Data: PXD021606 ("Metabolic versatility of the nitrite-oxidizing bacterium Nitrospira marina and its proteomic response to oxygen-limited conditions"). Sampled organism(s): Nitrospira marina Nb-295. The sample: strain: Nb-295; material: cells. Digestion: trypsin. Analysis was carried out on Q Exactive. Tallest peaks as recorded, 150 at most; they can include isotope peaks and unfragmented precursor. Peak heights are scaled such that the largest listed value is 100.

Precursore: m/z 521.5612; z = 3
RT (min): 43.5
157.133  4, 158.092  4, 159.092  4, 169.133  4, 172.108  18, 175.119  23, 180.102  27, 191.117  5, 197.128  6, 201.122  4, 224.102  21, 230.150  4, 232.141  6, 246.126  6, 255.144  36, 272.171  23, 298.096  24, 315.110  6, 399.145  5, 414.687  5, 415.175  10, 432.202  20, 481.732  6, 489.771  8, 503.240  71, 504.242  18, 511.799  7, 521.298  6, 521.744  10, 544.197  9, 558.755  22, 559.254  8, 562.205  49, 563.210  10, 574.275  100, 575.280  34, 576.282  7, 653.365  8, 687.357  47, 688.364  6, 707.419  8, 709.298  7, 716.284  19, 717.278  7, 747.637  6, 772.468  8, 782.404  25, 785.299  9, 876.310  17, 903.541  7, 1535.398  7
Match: HC[Carbamidomethyl]TYPGC[Carbamidomethyl]LAAC[Carbamidomethyl]PR (confident)
PTMs: carbamidomethylation on C2, carbamidomethylation on C7 and carbamidomethylation on C11; Formula: C64H99N21O19S3; Calculated monoisotopic mass: 1561.6588 Da; Bond coverage: 10 of 12; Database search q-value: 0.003; Neutral mass: 1561.662 Da
Fragment matches: 175.119 y1, 272.171 y2, 432.202 y3, 503.240 y4, 574.275 y5, 687.357 y6, 298.096 b2, 399.145 b3, 562.205 b4, 716.284 b6, 876.310 b7, 158.092 y1-NH3, 255.144 y2-NH3, 415.175 y3-NH3, 544.197 b4-H2O, 315.110 PGC[Carbamidomethyl] internal, 504.242 y4 isotope, 563.210 b4 isotope, 575.280 y5 isotope, 576.282 y5 2nd isotope, 688.364 y6 isotope